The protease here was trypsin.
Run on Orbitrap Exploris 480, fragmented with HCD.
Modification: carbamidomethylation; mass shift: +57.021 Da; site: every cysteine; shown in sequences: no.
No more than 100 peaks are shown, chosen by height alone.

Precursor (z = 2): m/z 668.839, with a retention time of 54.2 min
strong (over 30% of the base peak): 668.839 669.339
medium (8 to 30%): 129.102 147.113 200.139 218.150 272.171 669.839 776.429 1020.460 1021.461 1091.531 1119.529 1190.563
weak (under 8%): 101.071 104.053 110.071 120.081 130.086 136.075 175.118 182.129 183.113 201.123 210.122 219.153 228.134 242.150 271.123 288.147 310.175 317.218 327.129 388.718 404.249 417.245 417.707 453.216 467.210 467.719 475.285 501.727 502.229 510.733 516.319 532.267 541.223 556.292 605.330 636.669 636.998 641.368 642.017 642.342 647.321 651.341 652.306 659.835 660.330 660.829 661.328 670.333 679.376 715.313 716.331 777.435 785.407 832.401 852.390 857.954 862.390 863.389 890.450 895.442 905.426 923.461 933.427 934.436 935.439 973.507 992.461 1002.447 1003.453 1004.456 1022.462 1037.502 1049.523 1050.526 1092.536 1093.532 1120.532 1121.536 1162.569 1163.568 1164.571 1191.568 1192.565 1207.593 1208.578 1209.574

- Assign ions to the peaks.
  147.113 is y1 +K, 218.150 is y2 +A, 317.218 is y3 +V, 404.249 is y4 +S, 475.285 is y5 +A, 1049.523 is y9, 288.147 is b2 +MR, 862.390 is b6, 933.427 is b7 +A, 1020.460 is b8 +S, 510.733 is b8^2+, 1119.529 is b9 +V, 1190.563 is b10 +A, 129.102 is y1-H2O, 130.086 is y1-NH3, 200.139 is y2-H2O, 201.123 is y2-NH3, 605.330 is y6-NH3, 271.123 is b2-NH3, 1002.447 is b8-H2O, 501.727 is b8-H2O^2+, 905.426 is a7, 992.461 is a8, 1091.531 is a9, 1162.569 is a10, 659.835 is p-H2O^2+, 660.330 is p-NH3^2+, 668.839 is p^2+, 104.053 is Imm-M, 120.081 is Imm-F, 136.075 is Imm-Y, 219.153 is y2 13C, 502.229 is b8-H2O^2+ 13C, 660.829 is p-NH3^2+ 13C, 661.328 is p-NH3^2+ 13C2, 669.339 is p^2+ 13C, 669.839 is p^2+ 13C2, 863.389 is b6 13C, 934.436 is b7 13C, 935.439 is b7 13C2, 1003.453 is b8-H2O 13C, 1004.456 is b8-H2O 13C2, 1021.461 is b8 13C, 1022.462 is b8 13C2, 1050.526 is y9 13C, 1092.536 is a9 13C, 1093.532 is a9 13C2, 1120.532 is b9 13C, 1121.536 is b9 13C2, 1163.568 is a10 13C, 1164.571 is a10 13C2, 1191.568 is b10 13C, 1192.565 is b10 13C2

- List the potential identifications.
  MRYTYFASVAK
Confidence: very high, 99%
Other candidates: nothing close

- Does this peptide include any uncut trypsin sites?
  1, C-terminal to R2.